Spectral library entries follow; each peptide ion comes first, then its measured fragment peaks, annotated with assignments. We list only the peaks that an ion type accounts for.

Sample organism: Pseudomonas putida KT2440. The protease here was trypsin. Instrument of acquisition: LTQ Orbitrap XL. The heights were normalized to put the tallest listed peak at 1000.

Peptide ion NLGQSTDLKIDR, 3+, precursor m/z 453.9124
- 175.119/348 "y1"
- 186.087/285 "internal GQ"
- 200.139/1000 "a2"
- 228.133/117 "b2"
- 322.709/184 "y5^2"
- 403.229/250 "y3"
- 430.743/30 "y7^2"
- 474.260/256 "y8^2"
- 529.779/117 "y9-17^2"
- 531.322/128 "y4"
- 566.799/394 "y10^2"
- 644.411/111 "y5"
- 759.439/115 "y6"
- 860.491/67 "y7"
- 947.508/334 "y8"
Match confidence: 99%